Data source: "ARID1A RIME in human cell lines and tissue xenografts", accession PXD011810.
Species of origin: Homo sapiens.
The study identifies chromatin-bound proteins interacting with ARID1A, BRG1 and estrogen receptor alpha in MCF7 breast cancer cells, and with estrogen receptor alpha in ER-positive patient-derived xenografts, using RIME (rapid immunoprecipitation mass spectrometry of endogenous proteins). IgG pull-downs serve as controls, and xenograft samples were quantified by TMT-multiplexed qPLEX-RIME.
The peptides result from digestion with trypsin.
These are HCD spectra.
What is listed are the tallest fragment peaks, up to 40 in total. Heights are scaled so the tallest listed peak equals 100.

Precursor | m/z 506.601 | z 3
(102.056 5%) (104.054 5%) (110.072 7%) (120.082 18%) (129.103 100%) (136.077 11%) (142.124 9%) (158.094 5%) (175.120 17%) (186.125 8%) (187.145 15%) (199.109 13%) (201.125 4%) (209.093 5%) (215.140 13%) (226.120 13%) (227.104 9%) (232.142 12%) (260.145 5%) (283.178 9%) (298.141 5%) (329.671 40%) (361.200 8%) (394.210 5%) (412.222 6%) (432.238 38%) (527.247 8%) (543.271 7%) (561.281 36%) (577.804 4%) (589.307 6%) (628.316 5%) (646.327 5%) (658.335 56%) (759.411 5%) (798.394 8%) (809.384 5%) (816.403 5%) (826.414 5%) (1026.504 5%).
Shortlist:
1. LTMKDIGTPEAWR | very strong, 99%
PTMs: none | Formula: C67H108N18O20S | Calculated monoisotopic mass: 1516.7708 Da | Bonds covered: 9 of 12 | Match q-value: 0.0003 | Organism: Homo sapiens | Measured neutral mass: 1516.781 Da | Order not fixed by the main ion series: L1-T2, M3-D5
Marked peaks:
- imm. E, 102.056
- imm. M, 104.054
- y1-NH3, 158.094
- y1, 175.120
- a2, 187.145
- int TP, 199.109
- int PE-H2O, 209.093
- b2, 215.140
- int PE, 227.104
- int MK, 260.145
- int PEA, 298.141
- y5²⁺, 329.671
- y2, 361.200
- y3, 432.238
- y4-H2O, 543.271
- y4, 561.281
- y10-H2O²⁺, 577.804
- b5, 589.307
- y5, 658.335
- b7, 759.411
- y7-H2O, 798.394
- y7, 816.403
- y9-H2O, 1026.504